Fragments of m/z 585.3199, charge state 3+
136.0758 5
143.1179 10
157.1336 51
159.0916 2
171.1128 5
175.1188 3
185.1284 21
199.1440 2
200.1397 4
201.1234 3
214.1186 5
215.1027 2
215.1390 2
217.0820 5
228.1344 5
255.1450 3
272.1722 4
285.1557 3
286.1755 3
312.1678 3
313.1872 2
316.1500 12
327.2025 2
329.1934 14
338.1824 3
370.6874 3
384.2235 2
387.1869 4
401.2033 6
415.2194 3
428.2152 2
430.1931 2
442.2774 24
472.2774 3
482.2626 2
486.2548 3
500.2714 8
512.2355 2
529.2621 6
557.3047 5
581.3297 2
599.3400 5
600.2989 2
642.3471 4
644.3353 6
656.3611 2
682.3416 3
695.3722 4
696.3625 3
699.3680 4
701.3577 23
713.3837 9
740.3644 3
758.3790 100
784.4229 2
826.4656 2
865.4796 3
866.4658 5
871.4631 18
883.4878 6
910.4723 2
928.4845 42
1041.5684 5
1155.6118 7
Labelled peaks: 175.12 = y(1) +R, 272.17 = y(2) +P, 329.19 = y(3) +G, 442.28 = y(4) +L, 557.30 = y(5) +D, 644.34 = y(6) +S, 701.36 = y(7) +G, 758.38 = y(8) +G, 871.46 = y(9) +I, 928.48 = y(10) +G, 1041.57 = y(11) +I, 1155.61 = y(12) +N, 185.13 = b(2) +AI, 286.18 = b(3) +T, 401.20 = b(4) +D, 500.27 = b(5) +V, 599.34 = b(6) +V, 713.38 = b(7) +N, 826.47 = b(8) +I, 883.49 = b(9) +G, 255.15 = y(2)-NH3, 312.17 = y(3)-NH3, 740.36 = y(8)-H2O, 370.69 = y(8)-H2O^2+, 910.47 = y(10)-H2O, 482.26 = b(5)-H2O, 581.33 = b(6)-H2O, 695.37 = b(7)-H2O, 696.36 = b(7)-NH3, 865.48 = b(9)-H2O, 866.47 = b(9)-NH3, 157.13 = a(2), 472.28 = a(5), 143.12 = int. IG-CO, 171.11 = int. IG, 199.14 = int. VV, 200.14 = int. NI-CO, 214.12 = int. VN, 215.10 = int. DV, 215.14 = int. IT, 217.08 = int. TD, 228.13 = int. NI, 285.16 = int. NIG, 313.19 = int. VVN, 316.15 = int. TDV, 327.20 = int. VNI, 384.22 = int. VNIG, 415.22 = int. TDVV, 428.22 = int. DVVN
Match: AITDVVNIGIGGSDLGPR (0.99)
Modified residues: none; Elemental formula: C75H128N22O26; Monoisotopic mass: 1752.9370 Da; Error: +0.5 ppm; Matched intensity: 91%; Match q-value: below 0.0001; Protein's organism: Cupriavidus necator; Precursor neutral mass: 1752.938 Da; Order not fixed by the main ion series: A1-I2

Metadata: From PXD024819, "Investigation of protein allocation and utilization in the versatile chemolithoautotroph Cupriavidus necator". The sample was obtained from Cupriavidus necator H16. Sample details: strain: H16 (DSM 428); genome: GCA_000009285.2; material: whole cells; setting: chemostat steady state; medium: minimal medium, ammonium limitation (fructose carbon source); dilution rate: 0.20 per hour. Proteolytic enzyme: trypsin. Measured on Q Exactive HF (HCD).